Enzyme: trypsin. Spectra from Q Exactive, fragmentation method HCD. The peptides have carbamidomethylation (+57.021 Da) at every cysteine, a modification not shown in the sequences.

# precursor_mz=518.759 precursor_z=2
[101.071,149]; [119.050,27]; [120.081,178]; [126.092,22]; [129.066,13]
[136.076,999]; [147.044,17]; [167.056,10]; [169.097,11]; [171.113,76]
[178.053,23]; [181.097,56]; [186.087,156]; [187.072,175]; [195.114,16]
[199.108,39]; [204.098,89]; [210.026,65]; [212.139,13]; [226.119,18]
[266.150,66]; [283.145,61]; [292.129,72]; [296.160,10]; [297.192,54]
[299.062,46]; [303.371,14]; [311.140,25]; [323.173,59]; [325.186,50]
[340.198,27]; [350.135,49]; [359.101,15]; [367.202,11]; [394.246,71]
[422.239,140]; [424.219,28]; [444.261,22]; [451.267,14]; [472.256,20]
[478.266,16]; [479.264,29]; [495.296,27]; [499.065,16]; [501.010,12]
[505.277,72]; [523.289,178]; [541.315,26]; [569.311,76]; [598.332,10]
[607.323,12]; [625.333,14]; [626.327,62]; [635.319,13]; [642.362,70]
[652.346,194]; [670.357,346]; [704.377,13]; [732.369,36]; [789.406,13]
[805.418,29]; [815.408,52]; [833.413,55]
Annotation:
y2	204.098
b2	199.108
b3	296.160
b4	367.202
b5	424.219
b6	523.289
b7	670.357
b8	833.413
y2-H2O	186.087
y2-NH3	187.072
y3-NH3	350.135
b2-H2O	181.097
b6-H2O	505.277
b7-H2O	652.346
b8-H2O	815.408
a2	171.113
a6	495.296
a7	642.362
AG internal	129.066
PA internal	169.097
PP internal	195.114
PAG internal	226.119
PPA internal	266.150
FY-CO internal	283.145
YQ internal	292.129
FY internal	311.140
PPAG internal	323.173
PAGV internal	325.186
PPAGV internal	422.239
PAGVF internal	472.256
PPAGVF internal	569.311
PAGVFY internal	635.319
imm. Q	101.071
imm. F	120.081
imm. Y	136.076
Best candidate: TPPAGVFYQG - 99%
Modified residues: none | Formula: C49H69N11O14 | Monoisotopic mass: 1035.5025 Da | Matched intensity: 83% | Bonds covered: 7 of 9 | Observed mass: 1035.503 Da